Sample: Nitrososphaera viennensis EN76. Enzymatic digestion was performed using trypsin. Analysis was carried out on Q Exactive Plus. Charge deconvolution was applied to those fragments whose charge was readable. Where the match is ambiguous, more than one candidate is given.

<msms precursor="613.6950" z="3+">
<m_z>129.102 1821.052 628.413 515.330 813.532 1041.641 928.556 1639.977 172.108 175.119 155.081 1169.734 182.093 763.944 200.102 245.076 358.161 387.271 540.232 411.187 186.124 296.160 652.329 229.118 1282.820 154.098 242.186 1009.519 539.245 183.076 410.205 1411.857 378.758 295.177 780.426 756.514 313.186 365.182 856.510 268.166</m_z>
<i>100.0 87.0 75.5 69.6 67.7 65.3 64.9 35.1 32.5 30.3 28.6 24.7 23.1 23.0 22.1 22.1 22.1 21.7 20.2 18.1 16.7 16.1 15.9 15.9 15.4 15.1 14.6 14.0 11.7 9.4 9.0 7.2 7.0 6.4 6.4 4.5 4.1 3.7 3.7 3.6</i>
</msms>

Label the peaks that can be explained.
175.119 y(1) +R | 387.271 y(3) +LV | 515.330 y(4) +Q | 628.413 y(5) +I | 756.514 y(6) +K | 378.758 y(6)++ | 813.532 y(7) +G | 928.556 y(8) +D | 1041.641 y(9) +I | 1169.734 y(10) +K | 1282.820 y(11) +L | 1411.857 y(12) +E | 763.944 y(13)++ +D | 1639.977 y(14) +L | 200.102 b(2) +QA | 313.186 b(3) +L | 182.093 b(2)-H2O | 183.076 b(2)-NH3 | 295.177 b(3)-H2O | 296.160 b(3)-NH3 | 410.205 b(4)-H2O | 411.187 b(4)-NH3 | 539.245 b(5)-H2O | 540.232 b(5)-NH3 | 652.329 b(6)-H2O | 780.426 b(7)-H2O | 1009.519 b(9)-NH3 | 172.108 a(2) | 186.124 GK internal | 229.118 LD internal | 242.186 LK internal | 245.076 DE internal | 358.161 LDE internal

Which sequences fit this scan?
  QALDELKIDGKIQLVR 99%

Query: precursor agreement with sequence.
The theoretical value, m/z 613.6948, yields a relative error of +0.3 ppm.

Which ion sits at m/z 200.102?
The peak at m/z 200.102 is the ion b(2), which here means the first 2 residues (QA), charge 1+.